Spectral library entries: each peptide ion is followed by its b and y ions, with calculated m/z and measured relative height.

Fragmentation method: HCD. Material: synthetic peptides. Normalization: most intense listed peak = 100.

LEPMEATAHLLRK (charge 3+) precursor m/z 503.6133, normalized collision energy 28
147.113 2 y1
243.134 19 b2
416.298 2 y3
455.285 3 y8 2+
519.806 10 y9 2+
529.382 2 y4
585.327 12 y10 2+
633.853 100 y11 2+
666.441 3 y5
698.374 2 y12 2+
737.478 2 y6
838.526 3 y7
909.563 2 y8
1038.605 3 y9

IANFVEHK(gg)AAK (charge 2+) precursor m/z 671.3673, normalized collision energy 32
147.113 29 y1
185.128 42 b2
218.150 26 y2
289.187 23 y3
299.171 62 b3
446.240 22 b4
448.751 6 y7 2+
522.285 44 y8 2+
527.277 10 b8 2+
531.325 39 y4
545.308 6 b5
579.307 62 y9 2+
614.825 73 y10 2+
668.384 61 y5
797.426 100 y6
896.495 96 y7
1043.563 53 y8
1053.548 14 b8
1124.585 11 b9
1157.606 46 y9
1195.622 14 b10
1228.643 19 y10

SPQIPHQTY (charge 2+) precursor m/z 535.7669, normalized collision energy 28
182.081 15 y1
185.092 28 b2
283.129 17 y2
313.151 27 b3
394.706 8 b7 2+
411.187 9 y3
426.235 13 b4
445.230 18 b8 2+
492.251 50 y8 2+
548.246 17 y4
645.299 100 y5
758.383 27 y6
886.442 12 y7